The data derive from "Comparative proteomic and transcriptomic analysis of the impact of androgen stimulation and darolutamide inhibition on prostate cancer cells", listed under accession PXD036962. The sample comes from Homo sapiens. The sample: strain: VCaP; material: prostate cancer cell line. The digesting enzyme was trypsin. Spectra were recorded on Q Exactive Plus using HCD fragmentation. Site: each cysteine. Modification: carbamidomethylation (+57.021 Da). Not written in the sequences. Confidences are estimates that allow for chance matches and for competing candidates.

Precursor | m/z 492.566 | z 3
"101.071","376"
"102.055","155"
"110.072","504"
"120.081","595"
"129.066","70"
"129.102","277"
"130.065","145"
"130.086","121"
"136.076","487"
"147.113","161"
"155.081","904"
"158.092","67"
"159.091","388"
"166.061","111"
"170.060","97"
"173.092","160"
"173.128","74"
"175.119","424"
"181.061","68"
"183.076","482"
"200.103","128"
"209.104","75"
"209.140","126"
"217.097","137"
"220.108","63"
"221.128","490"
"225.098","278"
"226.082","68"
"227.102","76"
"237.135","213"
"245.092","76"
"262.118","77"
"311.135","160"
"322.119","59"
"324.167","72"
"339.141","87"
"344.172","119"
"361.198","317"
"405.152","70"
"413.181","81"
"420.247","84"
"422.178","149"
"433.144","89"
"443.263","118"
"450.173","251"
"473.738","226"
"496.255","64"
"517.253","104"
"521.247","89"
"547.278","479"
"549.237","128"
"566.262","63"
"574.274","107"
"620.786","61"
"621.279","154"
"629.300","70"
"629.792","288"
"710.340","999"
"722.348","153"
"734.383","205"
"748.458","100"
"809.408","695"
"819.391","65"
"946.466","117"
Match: EAQNSHVYWWR [firm, 99%]
Modifications: none | Formula: C68H90N20O18 | Calculated mass: 1474.6742 Da | Matched intensity: 57% | Cleavages seen: 8 of 10 | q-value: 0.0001 | Species: Homo sapiens
Fragment assignments: 101.07: Imm-Q, 102.06: a1, 110.07: Imm-H, 136.08: Imm-Y, 158.09: y1-17, 159.09: Imm-W, 173.09: a2, 175.12: y1, 183.08: b2-18, 200.10: int AQ, 209.14: int HV-28, 225.10: int SH, 237.14: int HV, 311.14: b3-18, 324.17: int SHV, 339.14: int NSH, 344.17: y2-17, 361.20: y2, 473.74: y6^2, 517.25: y7^2, 547.28: y3, 574.27: y8^2, 629.30: y9-18^2, 629.79: y9-17^2, 710.34: y4, 809.41: y5, 946.47: y6